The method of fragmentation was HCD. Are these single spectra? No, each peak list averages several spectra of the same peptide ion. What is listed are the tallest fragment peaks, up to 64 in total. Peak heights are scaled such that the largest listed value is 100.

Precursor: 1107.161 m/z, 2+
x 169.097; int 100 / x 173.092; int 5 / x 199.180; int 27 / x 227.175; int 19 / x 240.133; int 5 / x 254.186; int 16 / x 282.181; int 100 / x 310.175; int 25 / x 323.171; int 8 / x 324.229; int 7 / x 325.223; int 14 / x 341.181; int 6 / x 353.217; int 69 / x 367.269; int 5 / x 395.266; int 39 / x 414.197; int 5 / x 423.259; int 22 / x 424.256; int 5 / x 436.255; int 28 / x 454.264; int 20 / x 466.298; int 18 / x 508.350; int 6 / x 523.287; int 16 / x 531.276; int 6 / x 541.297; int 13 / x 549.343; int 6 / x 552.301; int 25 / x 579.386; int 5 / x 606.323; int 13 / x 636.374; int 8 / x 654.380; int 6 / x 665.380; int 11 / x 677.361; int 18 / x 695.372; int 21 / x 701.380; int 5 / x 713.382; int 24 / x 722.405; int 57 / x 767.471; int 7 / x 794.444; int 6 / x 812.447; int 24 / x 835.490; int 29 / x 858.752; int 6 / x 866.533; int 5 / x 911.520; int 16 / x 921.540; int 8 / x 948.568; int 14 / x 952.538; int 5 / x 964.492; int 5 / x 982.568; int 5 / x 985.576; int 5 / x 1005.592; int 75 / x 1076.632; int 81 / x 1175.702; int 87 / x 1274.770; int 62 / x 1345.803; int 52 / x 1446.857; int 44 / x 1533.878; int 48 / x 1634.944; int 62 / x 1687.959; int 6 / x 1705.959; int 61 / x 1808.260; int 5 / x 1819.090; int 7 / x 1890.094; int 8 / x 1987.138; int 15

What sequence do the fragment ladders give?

Since the precursor at m/z 1107.161 has charge 2+, its neutral mass is 2212.307 Da.

Here is the y series, read from the C-terminus and starting from water plus a proton (19.018):
y2 310.175: +291.157 = maybe K + Y; order not shown
y3 423.259: +113.084 = L/I
y4 552.301: +129.042 = E
y5 665.380: +113.079 = L/I
y6 722.405: +57.025 = G
y7 835.490: +113.085 = L/I
y8 948.568: +113.078 = L/I
y9 1005.592: +57.024 = G
y10 1076.632: +71.040 = A
y11 1175.702: +99.070 = V
y12 1274.770: +99.068 = V
y13 1345.803: +71.033 = A
y14 1446.857: +101.054 = T
y15 1533.878: +87.021 = S
y16 1634.944: +101.066 = T
y 1890.094: +255.150 = maybe R + V; order not shown
y 1987.138: +97.044 = P
The whole peptide (MH+) lies 226.18 above the last y ion, matching a mass that would fit L/I + L/I

We read the b series from the N-terminus, starting from a proton (1.007):
b2 227.175: +226.168 = a mass that would fit L/I + L/I
b3 324.229: +97.054 = P
b4 395.266: +71.037 = A
b5 508.350: +113.084 = L/I
b6 579.386: +71.036 = A
b8 767.471: +188.085 = maybe S + T; order not shown

So far the sequence reads <226.168>PALATSTAVVAGLLGLEL<291.157>, with masses in place of the unread parts. Any L could be I.

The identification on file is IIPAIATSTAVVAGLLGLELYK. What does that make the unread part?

- II: calculated 226.168, observed 226.168
- YK: calculated 291.158, observed 291.157
Whole peptide: calculated 2212.308 Da, measured 2212.307.

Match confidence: 0.99
Fragment annotation:
int PA: 169.097
int AT: 173.092
a2: 199.180
b2: 227.175
int IPA: 282.181
y2: 310.175
b3: 324.229
int PAIA: 353.217
a4: 367.269
b4: 395.266
y3: 423.259
y3 isotope: 424.256
int PAIAT: 454.264
b5: 508.350
int PAIATS: 541.297
y4: 552.301
b6: 579.386
y5: 665.380
y6: 722.405
b8: 767.471
y7: 835.490
b10-H2O: 921.540
y8: 948.568
y20-NH3(2+): 985.576
y9: 1005.592
y10: 1076.632
y11: 1175.702
y12: 1274.770
y13: 1345.803
y14: 1446.857
y15: 1533.878
y16: 1634.944
y17-H2O: 1687.959
y17: 1705.959
y19: 1890.094
y20: 1987.138